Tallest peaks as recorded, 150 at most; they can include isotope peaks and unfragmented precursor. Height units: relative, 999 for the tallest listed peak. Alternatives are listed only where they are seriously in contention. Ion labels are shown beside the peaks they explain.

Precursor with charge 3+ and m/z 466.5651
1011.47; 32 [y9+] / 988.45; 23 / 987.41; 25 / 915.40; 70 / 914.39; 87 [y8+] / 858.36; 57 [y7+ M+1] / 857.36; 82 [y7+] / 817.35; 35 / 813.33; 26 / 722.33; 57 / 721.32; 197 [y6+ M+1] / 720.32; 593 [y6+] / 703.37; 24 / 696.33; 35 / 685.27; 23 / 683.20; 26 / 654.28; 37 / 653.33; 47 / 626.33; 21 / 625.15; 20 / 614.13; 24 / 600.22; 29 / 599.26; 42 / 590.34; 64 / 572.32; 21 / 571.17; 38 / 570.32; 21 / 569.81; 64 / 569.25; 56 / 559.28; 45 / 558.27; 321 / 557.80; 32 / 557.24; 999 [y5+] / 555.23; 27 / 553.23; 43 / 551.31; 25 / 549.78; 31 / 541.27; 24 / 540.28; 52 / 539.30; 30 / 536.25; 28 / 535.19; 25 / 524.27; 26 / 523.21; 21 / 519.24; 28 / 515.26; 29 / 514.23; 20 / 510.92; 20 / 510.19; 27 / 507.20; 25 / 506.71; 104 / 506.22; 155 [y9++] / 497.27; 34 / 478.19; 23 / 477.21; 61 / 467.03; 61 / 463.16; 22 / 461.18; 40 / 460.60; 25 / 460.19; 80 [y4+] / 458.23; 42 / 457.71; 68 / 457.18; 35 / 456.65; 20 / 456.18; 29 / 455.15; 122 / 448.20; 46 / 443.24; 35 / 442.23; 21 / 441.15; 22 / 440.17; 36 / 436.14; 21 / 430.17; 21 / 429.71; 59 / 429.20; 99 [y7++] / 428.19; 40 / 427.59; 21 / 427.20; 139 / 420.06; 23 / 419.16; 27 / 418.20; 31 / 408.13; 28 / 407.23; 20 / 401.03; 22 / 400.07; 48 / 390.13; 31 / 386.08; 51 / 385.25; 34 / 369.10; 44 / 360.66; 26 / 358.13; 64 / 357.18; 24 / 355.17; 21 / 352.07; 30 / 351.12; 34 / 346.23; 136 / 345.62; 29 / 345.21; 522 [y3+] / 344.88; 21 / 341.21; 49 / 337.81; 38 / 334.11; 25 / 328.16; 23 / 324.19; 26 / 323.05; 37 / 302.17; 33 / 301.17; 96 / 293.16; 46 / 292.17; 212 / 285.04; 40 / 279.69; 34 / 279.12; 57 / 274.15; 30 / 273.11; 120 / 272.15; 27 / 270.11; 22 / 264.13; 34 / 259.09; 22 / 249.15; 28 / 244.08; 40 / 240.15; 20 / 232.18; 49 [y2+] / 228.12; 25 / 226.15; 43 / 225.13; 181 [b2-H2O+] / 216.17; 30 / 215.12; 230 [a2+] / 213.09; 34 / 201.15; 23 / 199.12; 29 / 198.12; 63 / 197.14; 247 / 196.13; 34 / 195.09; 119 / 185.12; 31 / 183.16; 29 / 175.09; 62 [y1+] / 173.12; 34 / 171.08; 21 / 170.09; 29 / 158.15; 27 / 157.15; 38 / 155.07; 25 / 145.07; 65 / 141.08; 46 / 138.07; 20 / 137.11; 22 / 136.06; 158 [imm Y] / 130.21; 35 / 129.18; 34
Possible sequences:
#1 ELGSPGHYPDLGR - 99%
Modifications: none | Chemical formula: C61H92N18O20 | Intensity explained: 38% | Protein match: Alpha-glucosidase (Tery_4624, Q10VX8) | Protein positions: 484-496 | Species: Trichodesmium erythraeum | Precursor neutral mass: 1396.673 Da

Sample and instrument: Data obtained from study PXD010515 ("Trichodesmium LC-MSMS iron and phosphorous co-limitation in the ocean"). Material from Trichodesmium erythraeum IMS101 was analysed. Conditions of this sample: strain: IMS101. Enzyme used for proteolysis: trypsin. Recorded on Orbitrap Fusion. Expect fragment mass errors of up to 0.5 m/z.